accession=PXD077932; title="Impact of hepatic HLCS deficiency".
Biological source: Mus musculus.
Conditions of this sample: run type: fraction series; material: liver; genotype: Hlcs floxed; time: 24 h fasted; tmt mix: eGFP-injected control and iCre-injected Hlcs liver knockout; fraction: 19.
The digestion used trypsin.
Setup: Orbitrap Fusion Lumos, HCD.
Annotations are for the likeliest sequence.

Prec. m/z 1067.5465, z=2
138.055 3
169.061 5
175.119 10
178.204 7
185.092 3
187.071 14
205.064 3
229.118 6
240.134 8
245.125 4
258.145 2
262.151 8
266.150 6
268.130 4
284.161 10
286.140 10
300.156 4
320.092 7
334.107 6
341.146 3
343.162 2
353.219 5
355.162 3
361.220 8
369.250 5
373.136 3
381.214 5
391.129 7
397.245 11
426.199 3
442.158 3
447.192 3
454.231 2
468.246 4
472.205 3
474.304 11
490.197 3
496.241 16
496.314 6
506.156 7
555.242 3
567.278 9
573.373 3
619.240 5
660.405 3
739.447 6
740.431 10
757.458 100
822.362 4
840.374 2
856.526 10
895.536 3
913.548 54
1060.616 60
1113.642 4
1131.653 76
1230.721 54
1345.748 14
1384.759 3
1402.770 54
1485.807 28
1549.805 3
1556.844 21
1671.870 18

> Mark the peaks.
757.46: y7; 1131.65: y11; 1060.62: y10; 913.55: y9; 1230.72: y12; 1402.77: y14; 1485.81: y15-64; 1556.84: y16-64; 1671.87: y17-64; 496.24: b5-18; 1345.75: y13; 187.07: b2; 397.25: internal PSVI; 474.30: y4; 284.16: internal VPS; 740.43: y7-17; 286.14: b3; 175.12: y1; 856.53: y8; 567.28: b6-18; 262.15: y2; 361.22: y3; 320.09: internal M[+15.9949]GD; 391.13: internal DAM[+15.9949]G; 266.15: internal VPS-18; 496.31: internal PSVIV; 229.12: internal LD; 739.45: y7-18; 334.11: internal DAM[+15.9949]; 381.21: b4-18; 169.06: b2-18; 300.16: internal LDA; 268.13: b3-18; 245.13: y2-17; 1113.64: y11-18; 660.41: y6; 573.37: y5; 205.06: internal M[+15.9949]G; 1384.76: y14-18; 185.09: internal PS; 447.19: internal LDAM[+15.9949]; 1549.81: y15; 895.54: y9-18; 840.37: b9-64; 343.16: internal GDVA; 258.15: a3

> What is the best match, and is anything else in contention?
EGVLDAM[+15.9949]GDVAFGVPSVIVSR
Reliability: very high, 99%

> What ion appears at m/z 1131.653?
That's y11 at m/z 1131.653, in other words the last 11 residues (AFGVPSVIVSR), charge 1+.

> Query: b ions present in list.
b2 and b3.

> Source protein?
Carboxylesterase 1F (Ces1f, Q91WU0), residues 413 to 433.